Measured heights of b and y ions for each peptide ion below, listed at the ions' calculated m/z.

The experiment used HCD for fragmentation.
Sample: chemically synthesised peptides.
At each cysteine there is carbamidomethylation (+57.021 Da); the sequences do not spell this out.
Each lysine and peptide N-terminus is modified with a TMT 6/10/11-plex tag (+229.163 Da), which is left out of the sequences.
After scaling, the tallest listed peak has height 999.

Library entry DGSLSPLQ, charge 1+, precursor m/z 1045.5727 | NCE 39
    147.076 | 180 "y1"
    260.160 | 120 "y2"
    345.197 | 669 "b1"
    357.213 | 120 "y3"
    402.219 | 240 "b2"
    444.245 | 40 "y4"
    489.251 | 999 "b3"
    602.335 | 480 "b4"
    689.367 | 400 "b5"
    786.419 | 40 "b6"
    899.504 | 30 "b7"

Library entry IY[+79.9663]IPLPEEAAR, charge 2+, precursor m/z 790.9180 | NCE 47
    175.119 | 939 "y1"
    246.156 | 140 "y2"
    317.193 | 450 "y3"
    343.254 | 999 "b1"
    446.236 | 340 "y4"
    575.278 | 30 "y5"
    586.284 | 919 "b2"
    672.331 | 430 "y6"
    699.368 | 549 "b3"
    785.415 | 40 "y7"
    796.421 | 70 "b4"
    882.468 | 300 "y8"
    909.505 | 120 "b5"
    995.552 | 50 "y9"

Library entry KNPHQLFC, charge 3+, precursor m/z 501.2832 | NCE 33
    179.048 | 759 "y1"
    294.218 | 13 "b1²⁺"
    326.117 | 280 "y2"
    351.239 | 120 "b2²⁺"
    399.766 | 53 "b3²⁺"
    468.295 | 933 "b4²⁺"
    532.324 | 999 "b5²⁺"
    588.866 | 453 "b6²⁺"
    662.401 | 107 "b7²⁺"
    701.471 | 27 "b2"

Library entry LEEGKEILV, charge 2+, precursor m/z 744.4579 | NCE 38
    231.170 | 100 "y2"
    343.254 | 340 "b1"
    344.254 | 60 "y3"
    472.297 | 230 "b2"
    473.297 | 40 "y4"
    508.313 | 100 "b5²⁺"
    508.813 | 70 "y7²⁺"
    572.834 | 999 "b6²⁺"
    573.334 | 579 "y8²⁺"
    601.339 | 180 "b3"
    629.376 | 699 "b7²⁺"
    658.361 | 50 "b4"
    685.918 | 460 "b8²⁺"
    887.576 | 130 "y6"
    1016.619 | 70 "y7"
    1144.661 | 20 "b6"
    1145.661 | 130 "y8"

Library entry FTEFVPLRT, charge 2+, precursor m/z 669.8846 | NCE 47
    276.167 | 50 "y2"
    377.239 | 200 "b1"
    389.251 | 10 "y3"
    478.286 | 190 "b2"
    486.303 | 130 "y4"
    585.372 | 50 "y5"
    607.329 | 999 "b3"
    732.440 | 80 "y6"
    754.397 | 629 "b4"
    853.466 | 170 "b5"
    861.483 | 90 "y7"
    962.531 | 40 "y8"